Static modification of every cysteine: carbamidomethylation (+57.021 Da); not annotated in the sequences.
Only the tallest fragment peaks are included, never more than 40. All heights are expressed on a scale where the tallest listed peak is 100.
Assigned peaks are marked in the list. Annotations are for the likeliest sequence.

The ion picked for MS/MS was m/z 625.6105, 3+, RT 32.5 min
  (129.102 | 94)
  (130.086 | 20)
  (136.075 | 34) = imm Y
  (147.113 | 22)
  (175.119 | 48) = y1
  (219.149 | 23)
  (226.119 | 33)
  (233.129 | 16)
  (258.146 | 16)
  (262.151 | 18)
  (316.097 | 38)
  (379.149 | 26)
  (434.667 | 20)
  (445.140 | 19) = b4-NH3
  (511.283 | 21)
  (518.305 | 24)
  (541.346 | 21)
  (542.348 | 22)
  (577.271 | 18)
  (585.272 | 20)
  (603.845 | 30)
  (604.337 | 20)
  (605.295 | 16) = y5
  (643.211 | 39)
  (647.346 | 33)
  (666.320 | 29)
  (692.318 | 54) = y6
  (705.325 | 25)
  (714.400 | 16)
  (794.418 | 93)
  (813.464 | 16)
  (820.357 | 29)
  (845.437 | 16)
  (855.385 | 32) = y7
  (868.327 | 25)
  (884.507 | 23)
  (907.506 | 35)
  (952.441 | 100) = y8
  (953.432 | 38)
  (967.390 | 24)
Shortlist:
1. QGEM[+15.9949]AFDKPYSEETAR [0.90]
Monoisotopic mass: 1873.8152 Da | Intensity explained: 24% | Bond coverage: 5 of 15 | Protein match: AAA+ ATPase domain-containing protein (DPMN_169694, A0A9D4DVQ0) | Order taken from the database: Q1-K8, E12-A15

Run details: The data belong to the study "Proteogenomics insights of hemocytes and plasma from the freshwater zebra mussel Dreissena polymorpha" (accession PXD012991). This sample is of Dreissena polymorpha origin. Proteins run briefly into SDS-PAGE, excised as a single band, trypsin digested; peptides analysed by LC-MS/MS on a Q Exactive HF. Proteolysis: trypsin.